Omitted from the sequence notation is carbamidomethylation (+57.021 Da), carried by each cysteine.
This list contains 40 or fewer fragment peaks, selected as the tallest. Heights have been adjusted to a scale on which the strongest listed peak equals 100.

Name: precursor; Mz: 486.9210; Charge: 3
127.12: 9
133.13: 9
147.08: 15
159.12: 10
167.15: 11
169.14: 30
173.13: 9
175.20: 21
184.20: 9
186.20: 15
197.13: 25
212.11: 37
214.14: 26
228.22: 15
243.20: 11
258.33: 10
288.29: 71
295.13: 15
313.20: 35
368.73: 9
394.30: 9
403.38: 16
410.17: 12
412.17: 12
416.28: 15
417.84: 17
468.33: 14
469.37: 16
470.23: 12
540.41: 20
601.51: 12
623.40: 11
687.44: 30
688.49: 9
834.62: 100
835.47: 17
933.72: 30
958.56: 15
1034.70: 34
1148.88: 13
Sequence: VNPNTVFFHDLR (99%)
Mods: none
Elemental formula: C67H99N19O18
Calculated mass: 1457.7415 Da
Backbone bonds with an ion: 9 of 11
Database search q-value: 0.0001
Organism: Deinococcus radiodurans
Measured neutral mass: 1457.741 Da
Annotation: y1 = 175.20, y2 = 288.29, y3 = 403.38, y4 = 540.41, y5 = 687.44, y6 = 834.62, y6++ = 417.84, y7 = 933.72, y8 = 1034.70, y10++ = 623.40, y10+++ = 416.28, b2 = 214.14, b6++ = 313.20, b2-NH3 = 197.13, a2 = 186.20, y5 isotope = 688.49, y6 isotope = 835.47

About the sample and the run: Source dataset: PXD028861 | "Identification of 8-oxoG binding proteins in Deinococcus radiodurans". This sample is of Deinococcus radiodurans R1 = ATCC 13939 = DSM 20539 origin. Recorded for this sample: strain: R1 (ATCC 13939); material: whole-cell lysate; genotype: wild type; treatment: 8-oxoG-modified RNA bait; medium: TGY; time: harvested at OD600 0.8; extract: RNA affinity pull-down eluate. Proteolytic enzyme: trypsin. The peptide ions were fragmented by HCD. Low-resolution MS/MS; allow 0.5 m/z on fragment masses.